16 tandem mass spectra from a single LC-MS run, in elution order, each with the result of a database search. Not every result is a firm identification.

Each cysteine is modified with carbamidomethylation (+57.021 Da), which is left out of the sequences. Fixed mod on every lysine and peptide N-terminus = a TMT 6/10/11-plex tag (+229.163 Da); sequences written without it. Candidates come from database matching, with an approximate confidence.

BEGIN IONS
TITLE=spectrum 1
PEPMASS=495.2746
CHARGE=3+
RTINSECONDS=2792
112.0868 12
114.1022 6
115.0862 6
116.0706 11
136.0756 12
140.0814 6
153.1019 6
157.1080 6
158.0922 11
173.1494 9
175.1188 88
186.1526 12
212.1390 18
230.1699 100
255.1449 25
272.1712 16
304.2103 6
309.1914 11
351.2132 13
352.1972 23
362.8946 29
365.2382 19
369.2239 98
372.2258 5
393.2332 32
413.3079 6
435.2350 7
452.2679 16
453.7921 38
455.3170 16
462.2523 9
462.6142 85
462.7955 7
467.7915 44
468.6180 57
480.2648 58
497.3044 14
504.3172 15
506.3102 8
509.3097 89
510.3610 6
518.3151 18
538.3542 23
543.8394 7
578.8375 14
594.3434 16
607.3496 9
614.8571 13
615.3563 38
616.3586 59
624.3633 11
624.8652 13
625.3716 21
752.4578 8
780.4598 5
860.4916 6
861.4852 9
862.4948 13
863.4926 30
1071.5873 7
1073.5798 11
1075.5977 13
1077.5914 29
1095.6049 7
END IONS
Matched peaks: 112.0868 imm. R-NH3; 136.0756 imm. Y; 157.1080 y(1)-H2O; 158.0922 y(1)-NH3; 175.1188 y(1); 230.1699 cleaved tag; 255.1449 y(2)-NH3; 272.1712 y(2); 351.2132 y(3)-H2O; 352.1972 y(3)-NH3; 365.2382 a(1); 369.2239 y(3); 393.2332 b(1); 452.2679 a(2); 453.7921 y(6)-H3PO4^2; 455.3170 int PK; 462.2523 b(2)-H2O; 462.6142 precursor-H3PO4^3; 467.7915 b(4)^2; 480.2648 b(2); 497.3044 y(7)-H3PO4^2; 509.3097 b(5)-H3PO4^2
Peptide: YSPKT[+79.9663]PPR
Estimated probability: 99%

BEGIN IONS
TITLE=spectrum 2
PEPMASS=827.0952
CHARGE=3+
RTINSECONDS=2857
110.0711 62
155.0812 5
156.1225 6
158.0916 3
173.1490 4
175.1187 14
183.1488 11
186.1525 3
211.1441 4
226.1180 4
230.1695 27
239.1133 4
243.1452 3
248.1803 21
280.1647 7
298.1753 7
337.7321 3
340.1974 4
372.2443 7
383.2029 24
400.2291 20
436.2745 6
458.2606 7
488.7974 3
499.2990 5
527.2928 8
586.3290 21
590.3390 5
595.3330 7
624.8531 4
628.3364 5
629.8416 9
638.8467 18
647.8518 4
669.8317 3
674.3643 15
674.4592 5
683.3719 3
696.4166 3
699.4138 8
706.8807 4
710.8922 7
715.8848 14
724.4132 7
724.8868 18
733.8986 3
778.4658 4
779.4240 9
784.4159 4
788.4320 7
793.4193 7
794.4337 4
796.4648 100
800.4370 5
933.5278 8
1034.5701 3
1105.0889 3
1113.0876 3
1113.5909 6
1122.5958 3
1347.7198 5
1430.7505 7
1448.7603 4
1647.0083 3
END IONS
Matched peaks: 110.0711 imm. H; 155.0812 int PG; 158.0916 y(1)-NH3; 175.1187 y(1); 183.1488 int PI-CO; 211.1441 int PI; 226.1180 int PGA; 230.1695 cleaved tag; 239.1133 int TH; 280.1647 int PIS-H2O; 298.1753 int PIS; 337.7321 b(2)^2; 372.2443 b(3)-H3PO4^2; 383.2029 y(4)-NH3; 400.2291 y(4); 436.2745 b(4)-H3PO4^2; 458.2606 y(9)-H2O^2; 499.2990 y(5); 586.3290 y(6); 595.3330 b(8)-H3PO4^2; 638.8467 b(9)-H3PO4^2; 674.3643 b(10)-H3PO4^2; 674.4592 b(2); 699.4138 y(7); 724.8868 b(11)-H3PO4^2; 793.4193 b(12)-H3PO4^2; 794.4337 precursor-H3PO4^3; 796.4648 y(8); 933.5278 y(9); 1034.5701 y(10); 1347.7198 b(10)-H3PO4; 1448.7603 b(11)-H3PO4
Peptide: SKS[+79.9663]QSSGSSATHPISVPGAR
Estimated probability: 85%
Other candidates: SKSQSSGS[+79.9663]SATHPISVPGAR, probability 5%
From protein: Insulin receptor substrate 2 (IRS2, Q9Y4H2)
Protein's organism: Homo sapiens

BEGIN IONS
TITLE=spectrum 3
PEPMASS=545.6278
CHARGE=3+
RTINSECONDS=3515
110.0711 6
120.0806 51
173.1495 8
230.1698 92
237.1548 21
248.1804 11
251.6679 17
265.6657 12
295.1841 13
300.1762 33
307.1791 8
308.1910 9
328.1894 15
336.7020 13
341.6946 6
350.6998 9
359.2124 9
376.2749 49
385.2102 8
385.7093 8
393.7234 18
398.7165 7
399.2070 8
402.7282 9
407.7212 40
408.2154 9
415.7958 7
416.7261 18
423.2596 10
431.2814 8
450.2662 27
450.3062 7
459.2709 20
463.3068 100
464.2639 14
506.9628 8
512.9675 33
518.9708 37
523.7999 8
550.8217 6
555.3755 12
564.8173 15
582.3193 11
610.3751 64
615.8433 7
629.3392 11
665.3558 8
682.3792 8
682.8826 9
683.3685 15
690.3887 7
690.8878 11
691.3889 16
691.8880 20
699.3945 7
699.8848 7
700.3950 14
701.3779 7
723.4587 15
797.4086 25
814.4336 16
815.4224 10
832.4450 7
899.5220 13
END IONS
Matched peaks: 120.0806 imm. F; 230.1698 cleaved tag; 237.1548 b(2)^2; 265.6657 b(3)^2; 300.1762 b(4)-H3PO4^2; 350.6998 b(5)-H3PO4^2; 376.2749 y(1); 407.7212 b(6)-H3PO4^2; 463.3068 y(2); 464.2639 b(7)-H3PO4^2; 512.9675 precursor-H3PO4^3; 610.3751 y(3); 700.3950 b(5)-H3PO4; 723.4587 y(4); 814.4336 b(6)-H3PO4
Peptide: SRGS[+79.9663]TNLFSK
Estimated probability: 90%
Other candidates: SRGST[+79.9663]NLFSK, probability 5%
From protein: MAP/microtubule affinity-regulating kinase 3 (MARK3, P27448)
Protein's organism: Homo sapiens

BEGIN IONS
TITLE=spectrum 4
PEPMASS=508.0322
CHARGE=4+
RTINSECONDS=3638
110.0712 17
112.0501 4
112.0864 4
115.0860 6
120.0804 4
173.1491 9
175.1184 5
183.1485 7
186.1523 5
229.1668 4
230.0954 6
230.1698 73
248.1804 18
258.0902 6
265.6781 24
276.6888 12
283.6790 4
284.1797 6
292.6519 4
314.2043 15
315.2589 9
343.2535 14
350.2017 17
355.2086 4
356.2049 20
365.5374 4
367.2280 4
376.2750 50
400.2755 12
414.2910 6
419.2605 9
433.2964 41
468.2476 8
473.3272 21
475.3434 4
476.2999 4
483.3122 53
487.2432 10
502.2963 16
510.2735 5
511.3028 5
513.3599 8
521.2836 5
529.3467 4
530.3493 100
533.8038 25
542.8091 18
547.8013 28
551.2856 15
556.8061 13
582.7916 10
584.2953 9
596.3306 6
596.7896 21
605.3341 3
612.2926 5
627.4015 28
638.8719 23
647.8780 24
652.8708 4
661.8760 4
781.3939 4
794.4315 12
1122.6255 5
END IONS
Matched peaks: 112.0864 imm. R-NH3; 230.0954 int PC-CO; 230.1698 cleaved tag; 258.0902 int PC; 265.6781 y(3)^2; 314.2043 y(4)^2; 315.2589 a(1); 343.2535 b(1); 355.2086 int PTR; 376.2750 y(1); 400.2755 b(2); 419.2605 b(6)-H3PO4^2; 433.2964 y(2); 468.2476 b(6)^2; 483.3122 b(3)-H3PO4; 530.3493 y(3); 547.8013 b(8)-H3PO4^2; 596.3306 b(9)-H3PO4^2; 596.7896 b(8)^2; 612.2926 int PTRPC; 627.4015 y(4); 652.8708 b(10)-H3PO4^2
Peptide: IGT[+79.9663]PTRPCPLPPGK
Estimated probability: 98%
From protein: Epidermal growth factor receptor substrate 15 (EPS15, P42566)
Protein's organism: Homo sapiens

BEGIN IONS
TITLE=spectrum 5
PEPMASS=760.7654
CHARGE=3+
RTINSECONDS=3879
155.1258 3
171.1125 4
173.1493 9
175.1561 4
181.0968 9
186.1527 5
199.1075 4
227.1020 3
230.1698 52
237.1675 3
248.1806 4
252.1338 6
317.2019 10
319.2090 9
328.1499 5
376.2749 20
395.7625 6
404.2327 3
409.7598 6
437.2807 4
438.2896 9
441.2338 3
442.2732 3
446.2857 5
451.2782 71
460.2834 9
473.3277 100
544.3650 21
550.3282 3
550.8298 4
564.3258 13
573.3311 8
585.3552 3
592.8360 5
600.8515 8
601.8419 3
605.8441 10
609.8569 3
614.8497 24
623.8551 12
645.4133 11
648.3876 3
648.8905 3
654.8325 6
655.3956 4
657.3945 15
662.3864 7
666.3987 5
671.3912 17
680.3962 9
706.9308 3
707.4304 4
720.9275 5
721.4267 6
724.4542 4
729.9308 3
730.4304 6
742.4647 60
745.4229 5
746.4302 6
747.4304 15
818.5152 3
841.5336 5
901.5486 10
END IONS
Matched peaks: 171.1125 int PT-CO; 181.0968 int PT-H2O; 199.1075 int PT; 227.1020 int PE; 230.1698 cleaved tag; 237.1675 y(2)^2; 317.2019 b(1); 328.1499 int PET; 376.2749 y(1); 404.2327 b(2); 409.7598 b(4)^2; 441.2338 int PETL; 451.2782 b(5)-H3PO4^2; 473.3277 y(2); 544.3650 y(3); 564.3258 b(7)-H3PO4^2; 614.8497 b(8)-H3PO4^2; 645.4133 y(4); 654.8325 b(8)-H2O^2; 671.3912 b(9)-H3PO4^2; 720.9275 b(10)-H3PO4^2; 721.4267 b(10)-H3PO4^2+i; 724.4542 y(5)-H2O; 742.4647 y(5); 818.5152 b(4); 841.5336 y(6); 901.5486 b(5)-H3PO4
Peptide: SSGKT[+79.9663]PETLVPTAPK
Estimated probability: 95%
Other candidates: SSGKTPET[+79.9663]LVPTAPK, probability 5%
From protein: Mediator of DNA damage checkpoint protein 1 (MDC1, Q14676)
Protein's organism: Homo sapiens

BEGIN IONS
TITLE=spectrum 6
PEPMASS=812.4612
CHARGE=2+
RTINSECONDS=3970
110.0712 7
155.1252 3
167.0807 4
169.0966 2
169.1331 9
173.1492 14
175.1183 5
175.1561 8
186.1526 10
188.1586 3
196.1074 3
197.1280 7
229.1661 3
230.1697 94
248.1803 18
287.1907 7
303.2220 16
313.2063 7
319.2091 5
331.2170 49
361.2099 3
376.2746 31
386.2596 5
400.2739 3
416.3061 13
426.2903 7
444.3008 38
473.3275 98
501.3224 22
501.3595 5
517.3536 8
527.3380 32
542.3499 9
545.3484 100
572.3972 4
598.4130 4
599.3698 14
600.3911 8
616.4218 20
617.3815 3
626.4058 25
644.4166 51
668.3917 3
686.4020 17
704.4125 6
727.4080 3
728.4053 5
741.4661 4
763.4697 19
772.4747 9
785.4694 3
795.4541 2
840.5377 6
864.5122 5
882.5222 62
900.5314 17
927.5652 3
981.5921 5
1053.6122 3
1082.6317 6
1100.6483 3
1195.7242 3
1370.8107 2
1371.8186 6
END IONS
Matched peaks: 169.1331 int VP-CO; 197.1280 int VP; 230.1697 cleaved tag; 303.2220 a(1); 331.2170 b(1); 376.2746 y(1); 416.3061 a(2); 426.2903 b(2)-H2O; 444.3008 b(2); 473.3275 y(2); 517.3536 a(3); 527.3380 b(3)-H2O; 542.3499 y(3)-H3PO4; 545.3484 b(3); 599.3698 y(4)-H3PO4; 616.4218 a(4); 626.4058 b(4)-H2O; 644.4166 b(4); 686.4020 y(5)-H3PO4; 741.4661 b(5); 763.4697 precursor-H3PO4^2; 785.4694 y(6)-H3PO4; 840.5377 b(6); 882.5222 y(7)-H3PO4; 927.5652 b(7); 981.5921 y(8)-H3PO4; 1053.6122 b(9)-H3PO4; 1082.6317 y(9)-H3PO4; 1195.7242 y(10)-H3PO4
Peptide: TITVPVSGS[+79.9663]PK
Estimated probability: 98%
From protein: BRCA2-interacting transcriptional repressor EMSY (EMSY, Q7Z589)
Protein's organism: Homo sapiens

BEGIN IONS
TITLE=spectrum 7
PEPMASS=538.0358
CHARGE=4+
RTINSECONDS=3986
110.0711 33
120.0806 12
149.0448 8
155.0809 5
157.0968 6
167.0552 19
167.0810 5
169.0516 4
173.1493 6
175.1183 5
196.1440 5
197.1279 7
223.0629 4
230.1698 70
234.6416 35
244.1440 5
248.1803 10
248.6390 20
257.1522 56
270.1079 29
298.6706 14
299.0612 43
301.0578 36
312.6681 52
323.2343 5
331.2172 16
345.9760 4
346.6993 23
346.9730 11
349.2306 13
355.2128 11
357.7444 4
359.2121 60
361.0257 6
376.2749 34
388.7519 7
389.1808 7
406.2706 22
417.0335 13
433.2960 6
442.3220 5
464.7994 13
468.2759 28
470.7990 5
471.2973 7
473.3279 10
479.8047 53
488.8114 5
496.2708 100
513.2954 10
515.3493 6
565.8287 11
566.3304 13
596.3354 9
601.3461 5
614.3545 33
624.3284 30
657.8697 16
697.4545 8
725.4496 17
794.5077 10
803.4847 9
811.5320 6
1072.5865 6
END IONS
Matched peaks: 110.0711 imm. H; 120.0806 imm. F; 155.0809 int PG; 230.1698 cleaved tag; 248.6390 b(2)^2; 270.1079 int PGD; 312.6681 b(3)^2; 323.2343 y(3)^2; 331.2172 a(1); 357.7444 y(4)-H3PO4^2; 359.2121 b(1); 376.2749 y(1); 406.2706 y(5)-H3PO4^2; 468.2759 a(2); 479.8047 y(6)-H3PO4^2; 496.2708 b(2); 515.3493 y(2)-NH3; 565.8287 y(8)-H3PO4^2; 566.3304 y(8)-H3PO4^2+i; 596.3354 a(3); 614.3545 y(9)-H3PO4^2; 624.3284 b(3); 657.8697 y(10)-H3PO4^2; 811.5320 y(5)-H3PO4
Peptide: EHQISPGDFPS[+79.9663]LRK
Estimated probability: 99%
From protein: EH domain-containing protein 1 (EHD1, Q9H4M9)
Protein's organism: Homo sapiens

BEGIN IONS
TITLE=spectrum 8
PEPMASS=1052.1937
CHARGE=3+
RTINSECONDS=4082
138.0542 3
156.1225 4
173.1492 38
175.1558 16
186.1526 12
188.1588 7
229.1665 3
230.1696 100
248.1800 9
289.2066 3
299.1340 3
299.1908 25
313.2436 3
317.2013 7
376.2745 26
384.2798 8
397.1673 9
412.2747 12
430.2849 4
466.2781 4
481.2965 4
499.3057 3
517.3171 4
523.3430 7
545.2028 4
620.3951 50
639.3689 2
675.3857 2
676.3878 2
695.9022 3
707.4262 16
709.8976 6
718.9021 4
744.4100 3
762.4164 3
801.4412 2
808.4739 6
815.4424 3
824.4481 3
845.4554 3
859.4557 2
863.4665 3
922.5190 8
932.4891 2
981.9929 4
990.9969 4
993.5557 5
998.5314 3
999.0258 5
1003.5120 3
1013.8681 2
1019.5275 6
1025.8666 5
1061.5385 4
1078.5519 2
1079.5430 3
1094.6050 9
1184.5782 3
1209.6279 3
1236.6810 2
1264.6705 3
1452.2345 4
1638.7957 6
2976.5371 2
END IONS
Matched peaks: 230.1696 cleaved tag; 289.2066 a(1); 299.1340 int PNS; 317.2013 b(1); 376.2745 y(1); 412.2747 b(2)-H2O; 430.2849 b(2); 499.3057 b(3)-H2O; 517.3171 b(3); 523.3430 y(2); 545.2028 int PNSMD; 620.3951 y(3); 675.3857 b(5); 707.4262 y(4); 709.8976 b(10)-H3PO4^2; 744.4100 b(6)-H2O; 762.4164 b(6); 808.4739 y(5); 815.4424 b(12)-H3PO4^2; 845.4554 b(7)-H2O; 863.4665 b(7); 922.5190 y(6); 932.4891 b(8)-H3PO4; 981.9929 b(15)-H3PO4^2; 993.5557 y(7); 998.5314 y(14)^2; 999.0258 y(14)^2+i; 1019.5275 precursor-H3PO4^3; 1061.5385 b(9)-H3PO4; 1094.6050 y(8); 1209.6279 y(9); 1638.7957 y(13)
Peptide: SISGTSTS[+79.9663]EKPNSMDTANTSPFK
Estimated probability: 95%
From protein: Ras GTPase-activating protein nGAP (RASAL2, Q9UJF2)
Protein's organism: Homo sapiens

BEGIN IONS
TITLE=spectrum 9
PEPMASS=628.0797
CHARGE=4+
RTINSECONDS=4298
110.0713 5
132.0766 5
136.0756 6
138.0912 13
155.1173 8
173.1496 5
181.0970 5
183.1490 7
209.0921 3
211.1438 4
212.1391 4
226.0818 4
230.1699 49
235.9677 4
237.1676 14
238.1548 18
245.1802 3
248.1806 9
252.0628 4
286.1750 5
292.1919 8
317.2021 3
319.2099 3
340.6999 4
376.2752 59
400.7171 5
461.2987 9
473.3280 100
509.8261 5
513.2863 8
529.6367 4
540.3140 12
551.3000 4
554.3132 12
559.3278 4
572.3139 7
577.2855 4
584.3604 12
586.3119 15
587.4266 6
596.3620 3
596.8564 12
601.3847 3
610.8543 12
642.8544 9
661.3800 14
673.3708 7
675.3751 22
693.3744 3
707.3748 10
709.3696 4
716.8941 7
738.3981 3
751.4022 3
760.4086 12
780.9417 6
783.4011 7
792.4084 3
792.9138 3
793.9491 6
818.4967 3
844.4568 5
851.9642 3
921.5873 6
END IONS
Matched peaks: 230.1699 cleaved tag; 237.1676 y(2)^2; 376.2752 y(1); 473.3280 y(2); 513.2863 b(3)-CH4SO; 577.2855 b(3); 584.3604 y(3)-NH3; 586.3119 b(8)^2; 601.3847 y(3); 642.8544 b(9)^2; 707.3748 b(10)^2; 792.4084 b(12)-H3PO4^2; 792.9138 b(12)-H3PO4^2+i
Peptide: M[+15.9949]AEMRPPLIETS[+79.9663]INQPK
Estimated probability: 65%
Other candidates: M[+15.9949]AEMRPPLIET[+79.9663]SINQPK, probability 35%
From protein: Erbin (ERBIN, Q96RT1)
Protein's organism: Homo sapiens

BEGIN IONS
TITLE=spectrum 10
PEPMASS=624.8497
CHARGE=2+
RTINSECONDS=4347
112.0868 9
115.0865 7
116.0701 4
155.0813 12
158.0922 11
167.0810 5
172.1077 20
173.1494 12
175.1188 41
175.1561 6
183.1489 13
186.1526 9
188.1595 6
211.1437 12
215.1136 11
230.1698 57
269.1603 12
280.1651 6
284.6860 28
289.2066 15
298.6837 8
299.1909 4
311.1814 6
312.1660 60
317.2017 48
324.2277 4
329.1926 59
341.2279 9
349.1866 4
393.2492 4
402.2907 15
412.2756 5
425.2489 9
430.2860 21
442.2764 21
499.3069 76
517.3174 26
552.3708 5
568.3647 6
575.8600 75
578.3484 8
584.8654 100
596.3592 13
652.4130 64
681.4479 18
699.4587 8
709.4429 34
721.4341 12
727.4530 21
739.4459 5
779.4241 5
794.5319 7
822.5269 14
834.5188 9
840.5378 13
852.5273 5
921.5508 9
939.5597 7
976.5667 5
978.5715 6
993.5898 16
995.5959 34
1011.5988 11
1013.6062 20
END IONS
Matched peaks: 112.0868 imm. R-NH3; 155.0813 int PG; 158.0922 y(1)-NH3; 175.1188 y(1); 183.1489 int PI-CO; 211.1437 int PI; 215.1136 y(2)-NH3; 230.1698 cleaved tag; 289.2066 a(1); 311.1814 y(3)-H2O; 312.1660 y(3)-NH3; 317.2017 b(1); 324.2277 int PIL; 329.1926 y(3); 402.2907 a(2); 412.2756 b(2)-H2O; 425.2489 y(4)-NH3; 430.2860 b(2); 442.2764 y(4); 499.3069 b(3)-H3PO4; 575.8600 precursor-H3PO4^2; 596.3592 b(4)-H3PO4; 652.4130 y(6); 709.4429 b(5)-H3PO4; 721.4341 y(7)-H3PO4; 822.5269 b(6)-H3PO4; 834.5188 y(8)-H3PO4
Peptide: SLS[+79.9663]PILPGR
Estimated probability: 99%
From protein: Rho guanine nucleotide exchange factor 18 (ARHGEF18, Q6ZSZ5)
Protein's organism: Homo sapiens

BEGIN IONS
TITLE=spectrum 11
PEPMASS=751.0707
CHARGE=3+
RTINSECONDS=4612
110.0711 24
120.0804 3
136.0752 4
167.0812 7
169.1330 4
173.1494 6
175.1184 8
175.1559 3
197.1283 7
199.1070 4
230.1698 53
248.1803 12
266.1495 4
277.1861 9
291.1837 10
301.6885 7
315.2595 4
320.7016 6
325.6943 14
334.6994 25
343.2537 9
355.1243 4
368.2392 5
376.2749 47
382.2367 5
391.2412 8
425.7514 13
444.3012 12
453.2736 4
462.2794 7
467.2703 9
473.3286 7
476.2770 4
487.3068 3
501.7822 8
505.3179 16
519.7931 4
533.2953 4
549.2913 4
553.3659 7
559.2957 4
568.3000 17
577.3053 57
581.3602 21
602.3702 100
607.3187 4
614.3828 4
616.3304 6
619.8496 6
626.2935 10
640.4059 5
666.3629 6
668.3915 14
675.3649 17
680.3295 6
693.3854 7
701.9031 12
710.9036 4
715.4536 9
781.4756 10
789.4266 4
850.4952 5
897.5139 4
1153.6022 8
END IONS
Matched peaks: 110.0711 imm. H; 230.1698 cleaved tag; 291.1837 b(3)^2; 301.6885 y(3)^2; 315.2595 a(1); 325.6943 b(4)-H2O^2; 334.6994 b(4)^2; 343.2537 b(1); 376.2749 y(1); 382.2367 b(5)-H2O^2; 391.2412 b(5)^2; 425.7514 b(6)-H3PO4^2; 444.3012 b(2); 476.2770 b(7)-H3PO4^2; 487.3068 y(2)-H2O; 505.3179 y(2); 519.7931 b(8)-H3PO4^2; 553.3659 a(3); 577.3053 b(9)-H3PO4^2; 581.3602 b(3); 602.3702 y(3); 626.2935 b(9)^2; 668.3915 b(4); 715.4536 y(4); 781.4756 b(5); 850.4952 b(6)-H3PO4; 1153.6022 b(9)-H3PO4
Peptide: LTHSLS[+79.9663]TSDITAIPEK
Estimated probability: 95%
From protein: Protein Mdm4 (MDM4, O15151)
Protein's organism: Homo sapiens

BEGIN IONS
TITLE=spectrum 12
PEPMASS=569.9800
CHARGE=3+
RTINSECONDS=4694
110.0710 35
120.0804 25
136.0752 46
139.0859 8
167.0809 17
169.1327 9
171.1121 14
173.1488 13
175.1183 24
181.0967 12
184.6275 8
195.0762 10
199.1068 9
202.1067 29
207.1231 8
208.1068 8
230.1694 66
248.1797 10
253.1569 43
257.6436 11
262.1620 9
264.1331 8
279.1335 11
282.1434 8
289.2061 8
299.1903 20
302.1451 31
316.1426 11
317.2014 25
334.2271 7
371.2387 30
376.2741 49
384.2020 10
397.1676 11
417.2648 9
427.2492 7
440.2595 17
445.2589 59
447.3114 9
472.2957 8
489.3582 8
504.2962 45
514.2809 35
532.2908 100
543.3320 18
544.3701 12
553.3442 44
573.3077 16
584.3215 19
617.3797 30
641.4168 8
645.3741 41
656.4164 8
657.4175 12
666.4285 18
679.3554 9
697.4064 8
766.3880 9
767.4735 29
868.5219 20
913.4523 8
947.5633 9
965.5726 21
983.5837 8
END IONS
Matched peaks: 171.1121 int PT-CO; 175.1183 y(1); 181.0967 int PT-H2O; 199.1068 int PT; 230.1694 cleaved tag; 289.2061 a(1); 317.2014 b(1); 371.2387 y(3); 417.2648 a(2); 427.2492 b(2)-H2O; 440.2595 y(4)-H3PO4; 445.2589 b(2); 504.2962 a(3); 514.2809 b(3)-H2O; 532.2908 b(3); 553.3442 y(5)-H3PO4; 617.3797 a(4); 645.3741 b(4); 666.4285 y(6)-H3PO4; 767.4735 y(7)-H3PO4; 868.5219 y(8)-H3PO4; 965.5726 y(9)-H3PO4
Peptide: SQSLPTTLLS[+79.9663]PVR
Estimated probability: 99%
From protein: Protein ITPRID2 (ITPRID2, P28290)
Protein's organism: Homo sapiens

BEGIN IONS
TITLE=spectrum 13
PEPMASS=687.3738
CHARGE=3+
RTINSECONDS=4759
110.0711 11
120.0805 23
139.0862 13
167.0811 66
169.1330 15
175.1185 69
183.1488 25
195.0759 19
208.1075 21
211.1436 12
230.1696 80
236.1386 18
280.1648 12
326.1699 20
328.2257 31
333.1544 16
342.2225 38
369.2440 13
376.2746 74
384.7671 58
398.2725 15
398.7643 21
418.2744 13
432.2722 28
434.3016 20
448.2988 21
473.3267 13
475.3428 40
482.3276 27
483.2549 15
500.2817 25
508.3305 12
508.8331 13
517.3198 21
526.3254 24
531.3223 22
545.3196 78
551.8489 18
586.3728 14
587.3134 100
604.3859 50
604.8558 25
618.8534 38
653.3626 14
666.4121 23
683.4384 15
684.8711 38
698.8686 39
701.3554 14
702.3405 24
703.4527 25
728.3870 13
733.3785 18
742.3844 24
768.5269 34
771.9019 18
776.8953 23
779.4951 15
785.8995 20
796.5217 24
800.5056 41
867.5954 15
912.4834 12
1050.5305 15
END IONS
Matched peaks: 175.1185 y(1); 230.1696 cleaved tag; 326.1699 int PLD; 342.2225 b(4)^2; 398.7643 b(5)^2; 448.2988 b(6)^2; 482.3276 b(2)-NH3; 483.2549 y(4)-NH3; 500.2817 y(4); 526.3254 b(8)-H3PO4^2; 587.3134 y(5); 666.4121 b(4)-NH3; 683.4384 b(4); 701.3554 y(6); 768.5269 a(5); 779.4951 b(5)-NH3; 796.5217 b(5)
Peptide: RIPSIVSS[+79.9663]PLNSPLDR
Estimated probability: 75%
Other candidates: RIPSIVS[+79.9663]SPLNSPLDR, probability 20%
From protein: Nuclear pore complex protein Nup153 (NUP153, P49790)
Protein's organism: Homo sapiens

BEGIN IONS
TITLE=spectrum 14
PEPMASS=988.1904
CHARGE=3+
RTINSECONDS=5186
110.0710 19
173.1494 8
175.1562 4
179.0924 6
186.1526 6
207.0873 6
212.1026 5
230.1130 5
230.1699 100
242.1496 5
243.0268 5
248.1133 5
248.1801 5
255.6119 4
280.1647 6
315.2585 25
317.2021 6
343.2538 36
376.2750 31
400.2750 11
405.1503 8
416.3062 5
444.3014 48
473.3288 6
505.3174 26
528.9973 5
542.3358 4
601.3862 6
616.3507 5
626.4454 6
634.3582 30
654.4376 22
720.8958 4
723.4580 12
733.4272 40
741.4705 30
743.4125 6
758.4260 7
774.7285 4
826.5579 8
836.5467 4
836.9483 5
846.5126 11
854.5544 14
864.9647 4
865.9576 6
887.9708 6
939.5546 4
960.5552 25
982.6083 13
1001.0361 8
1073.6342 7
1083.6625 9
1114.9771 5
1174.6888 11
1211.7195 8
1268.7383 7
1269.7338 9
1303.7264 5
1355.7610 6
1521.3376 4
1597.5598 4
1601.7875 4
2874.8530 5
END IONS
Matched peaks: 110.0710 imm. H; 212.1026 int QT-H2O; 230.1130 int QT; 230.1699 cleaved tag; 242.1496 int LQ; 315.2585 a(1); 343.2538 b(1); 376.2750 y(1); 416.3062 a(2); 444.3014 b(2); 505.3174 y(2); 616.3507 y(3)-H2O; 626.4454 a(4); 634.3582 y(3); 654.4376 b(4); 720.8958 y(10)^2; 723.4580 b(5)-H2O; 733.4272 y(4); 741.4705 b(5); 826.5579 a(6); 836.5467 b(6)-H2O; 846.5126 y(5); 854.5544 b(6); 960.5552 y(6); 982.6083 b(7); 1073.6342 y(7); 1083.6625 b(8); 1174.6888 y(8); 1211.7195 b(9); 1268.7383 b(10); 1269.7338 b(10)+i; 1303.7264 y(9); 1355.7610 b(11)
Peptide: ITPLSLQTQGSS[+79.9663]HETLNIVEEK
Estimated probability: 75%
Other candidates: ITPLSLQTQGS[+79.9663]SHETLNIVEEK, probability 25%
From protein: Band 4.1-like protein 2 (EPB41L2, O43491)
Protein's organism: Homo sapiens

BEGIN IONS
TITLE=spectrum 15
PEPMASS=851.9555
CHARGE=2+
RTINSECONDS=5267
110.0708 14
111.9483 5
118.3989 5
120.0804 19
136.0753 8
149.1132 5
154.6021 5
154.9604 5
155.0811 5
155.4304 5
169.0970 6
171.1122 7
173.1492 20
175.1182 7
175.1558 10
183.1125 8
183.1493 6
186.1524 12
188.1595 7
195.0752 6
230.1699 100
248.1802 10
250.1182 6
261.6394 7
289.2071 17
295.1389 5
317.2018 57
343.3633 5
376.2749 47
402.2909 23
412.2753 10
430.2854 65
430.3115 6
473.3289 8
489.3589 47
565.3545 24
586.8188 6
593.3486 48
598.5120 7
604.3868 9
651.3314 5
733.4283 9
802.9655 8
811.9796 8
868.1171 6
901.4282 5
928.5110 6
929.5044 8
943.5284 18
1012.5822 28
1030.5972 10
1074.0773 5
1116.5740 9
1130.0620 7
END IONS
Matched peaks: 136.0753 imm. Y; 230.1699 cleaved tag; 289.2071 a(1); 317.2018 b(1); 376.2749 y(1); 402.2909 a(2); 412.2753 b(2)-H2O; 430.2854 b(2); 489.3589 y(2); 565.3545 a(3); 593.3486 b(3); 604.3868 y(3); 733.4283 y(4); 802.9655 precursor-H3PO4^2; 1012.5822 y(7)-H3PO4; 1116.5740 b(8)-H3PO4
Peptide: SLYPS[+79.9663]LEDLK
Estimated probability: 99%

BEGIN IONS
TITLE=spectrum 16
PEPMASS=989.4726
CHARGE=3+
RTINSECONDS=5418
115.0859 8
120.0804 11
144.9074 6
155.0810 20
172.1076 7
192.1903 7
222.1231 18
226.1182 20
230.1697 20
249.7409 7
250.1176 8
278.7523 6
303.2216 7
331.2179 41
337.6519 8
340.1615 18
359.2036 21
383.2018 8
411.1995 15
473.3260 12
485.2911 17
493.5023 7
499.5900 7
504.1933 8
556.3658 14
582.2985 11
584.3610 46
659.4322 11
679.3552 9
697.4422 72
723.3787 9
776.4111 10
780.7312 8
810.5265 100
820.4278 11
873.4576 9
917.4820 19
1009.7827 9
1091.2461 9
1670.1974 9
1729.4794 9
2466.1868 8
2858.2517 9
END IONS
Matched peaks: 120.0804 imm. F; 155.0810 int PG; 226.1182 int PGA; 230.1697 cleaved tag; 303.2216 a(1); 331.2179 b(1); 340.1615 int PGAGG; 359.2036 y(3); 411.1995 int PGAGGA; 485.2911 b(3); 556.3658 a(4); 584.3610 b(4); 697.4422 b(5); 723.3787 y(7)-H3PO4; 810.5265 b(6); 820.4278 y(8)-H3PO4; 917.4820 y(9)-H3PO4
Peptide: TPGVLLPGAGGAAGFGMTS[+79.9663]PPPPTS[+79.9663]PSR
Estimated probability: 70%
Other candidates: TPGVLLPGAGGAAGFGMT[+79.9663]SPPPPTS[+79.9663]PSR, probability 10%; TPGVLLPGAGGAAGFGMTS[+79.9663]PPPPT[+79.9663]SPSR, probability 5%

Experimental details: Biological source: Homo sapiens. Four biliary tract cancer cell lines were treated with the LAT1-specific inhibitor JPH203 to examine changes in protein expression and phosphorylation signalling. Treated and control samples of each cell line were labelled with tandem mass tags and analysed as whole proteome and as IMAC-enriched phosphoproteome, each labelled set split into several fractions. The sample: strain: HuCCT1; material: biliary tract cancer cells; extract: IMAC phosphopeptide enrichment. Peptides were produced with trypsin as the protease. The spectra were recorded on Q Exactive.